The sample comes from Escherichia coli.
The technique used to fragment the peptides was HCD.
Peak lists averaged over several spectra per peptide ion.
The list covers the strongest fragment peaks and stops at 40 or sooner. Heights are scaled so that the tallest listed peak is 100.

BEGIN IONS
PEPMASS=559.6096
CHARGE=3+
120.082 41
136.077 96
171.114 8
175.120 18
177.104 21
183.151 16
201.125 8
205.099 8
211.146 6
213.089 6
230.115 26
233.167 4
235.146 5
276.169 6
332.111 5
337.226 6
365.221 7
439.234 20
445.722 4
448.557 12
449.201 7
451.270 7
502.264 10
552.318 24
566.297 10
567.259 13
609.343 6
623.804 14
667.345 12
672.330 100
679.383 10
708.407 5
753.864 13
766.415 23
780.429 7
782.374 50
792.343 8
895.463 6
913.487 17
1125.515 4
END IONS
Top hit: LGYPITDDLDIYTR and a sodium ion in place of a proton (+21.982 Da), position not fixed by the fragments (prob. 99%)
Source protein: Outer membrane protein A (ompA, P0A910)
Residues: 104-117
Species: Escherichia coli
Fragment matches:
175.120: y1+
276.169: y2+
439.234: y3+
552.318: y4+
667.345: y5+
780.429: y6+
895.463: y7+
567.259: y9++
623.804: y10++
672.330: y11++
448.557: y11+++
753.864: y12++
171.114: b2+
782.374: b7+
1125.515: b10+
183.151: internal PI-CO
211.146: internal PI
449.201: internal PITD[Cation:Na]
136.077: imm(Y)